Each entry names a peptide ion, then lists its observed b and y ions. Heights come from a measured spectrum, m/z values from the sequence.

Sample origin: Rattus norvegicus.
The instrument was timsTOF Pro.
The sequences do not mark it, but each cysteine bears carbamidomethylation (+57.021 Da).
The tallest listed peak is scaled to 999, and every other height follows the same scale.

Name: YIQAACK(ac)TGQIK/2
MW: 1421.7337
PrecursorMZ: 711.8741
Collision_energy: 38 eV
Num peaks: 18
277.155 328 b2
388.255 718 y3
405.213 864 b3
445.277 338 y4
476.250 364 b4
546.325 552 y5
547.287 323 b5
707.318 177 b6
716.430 276 y6
876.461 744 y7
877.424 395 b7
947.498 999 y8
978.471 260 b8
1018.535 775 y9
1035.493 473 b9
1146.594 359 y10
1163.551 135 b10
1276.635 260 b11

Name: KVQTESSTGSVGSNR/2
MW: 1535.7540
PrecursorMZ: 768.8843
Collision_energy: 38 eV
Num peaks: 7
619.316 675 y6
676.337 607 y7
864.417 999 y9
1005.485 661 b10
1181.539 472 y12
1309.598 122 y13
1408.666 635 y14

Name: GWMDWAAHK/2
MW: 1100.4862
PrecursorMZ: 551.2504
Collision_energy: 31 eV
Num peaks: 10
244.108 528 b2
284.172 606 y2
355.209 328 y3
426.246 549 y4
490.175 356 b4
612.325 254 y5
676.255 151 b5
727.352 999 y6
747.292 233 b6
858.393 516 y7

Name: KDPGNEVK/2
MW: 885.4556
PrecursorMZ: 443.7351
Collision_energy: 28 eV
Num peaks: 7
244.129 356 b2
489.267 554 y4
546.288 969 y5
641.289 386 b6
643.341 851 y6
740.357 673 b7
758.368 999 y7

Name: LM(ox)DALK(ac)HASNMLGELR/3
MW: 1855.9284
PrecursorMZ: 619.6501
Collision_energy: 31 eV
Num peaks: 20
288.203 303 y2
469.742 735 b8++
474.267 361 y4
564.285 155 y10++
570.279 522 b10++
587.351 329 y5
635.800 509 b11++
649.338 999 y11++
705.880 580 y12++
718.392 367 y6
730.380 342 b6
741.398 425 y13++
785.374 561 b14++
798.912 658 y14++
832.435 335 y7
867.439 580 b7
872.429 709 y15++
919.467 297 y8
990.504 425 y9
1127.563 297 y10

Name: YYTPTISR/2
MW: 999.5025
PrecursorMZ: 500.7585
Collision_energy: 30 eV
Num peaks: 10
327.134 147 b2
375.235 193 y3
428.182 161 b3
476.283 334 y4
573.336 999 y5
626.282 122 b5
674.383 688 y6
739.366 98 b6
826.398 145 b7
837.446 277 y7

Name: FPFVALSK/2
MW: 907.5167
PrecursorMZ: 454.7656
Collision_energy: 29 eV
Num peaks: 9
234.145 610 y2
245.128 933 b2
347.229 735 y3
418.266 808 y4
517.334 632 y5
562.302 309 b5
664.403 999 y6
675.386 184 b6
761.456 588 y7

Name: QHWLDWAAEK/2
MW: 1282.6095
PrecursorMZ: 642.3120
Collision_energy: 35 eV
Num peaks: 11
266.125 488 b2
418.230 389 y4
452.204 999 b3
604.309 494 y5
680.315 418 b5
719.336 221 y6
832.420 500 y7
937.432 407 b7
1008.469 418 b8
1018.499 360 y8
1137.511 244 b9

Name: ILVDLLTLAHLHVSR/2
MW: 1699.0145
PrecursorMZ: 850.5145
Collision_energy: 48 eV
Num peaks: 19
227.175 830 b2
326.244 588 b3
441.271 362 b4
498.278 693 y4
554.355 749 b5
611.362 588 y5
667.439 451 b6
748.421 580 y6
768.487 72 b7
819.458 89 y7
881.571 427 b8
932.542 516 y8
952.608 395 b9
1033.590 999 y9
1089.667 338 b10
1146.674 97 y10
1202.751 161 b11
1259.758 250 y11
1374.785 338 y12

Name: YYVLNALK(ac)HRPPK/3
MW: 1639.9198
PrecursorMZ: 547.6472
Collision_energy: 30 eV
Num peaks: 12
327.134 295 b2
341.218 409 y3
494.806 325 y8++
497.319 307 y4
551.828 999 y9++
608.370 559 y10++
634.378 409 y5
653.329 373 b5
657.904 638 y11++
739.436 361 y12++
804.484 150 y6
917.568 175 y7

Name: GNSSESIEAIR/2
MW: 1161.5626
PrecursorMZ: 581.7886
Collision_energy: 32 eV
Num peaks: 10
259.104 266 b3
359.240 269 y3
475.178 281 b5
488.283 619 y4
562.210 335 b6
601.367 392 y5
688.399 999 y6
817.441 221 y7
904.473 477 y8
991.505 506 y9

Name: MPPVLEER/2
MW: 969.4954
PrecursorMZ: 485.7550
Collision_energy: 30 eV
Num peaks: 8
304.162 250 y2
425.222 196 b4
433.204 235 y3
538.306 171 b5
546.288 214 y4
645.357 182 y5
742.409 999 y6
839.462 321 y7

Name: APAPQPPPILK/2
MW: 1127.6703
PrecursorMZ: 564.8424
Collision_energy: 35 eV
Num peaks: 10
240.134 549 b3
470.334 483 y4
567.386 999 y5
664.439 991 y6
792.498 450 y7
869.488 770 b9
889.551 369 y8
960.588 369 y9
982.572 794 b10
1057.641 237 y10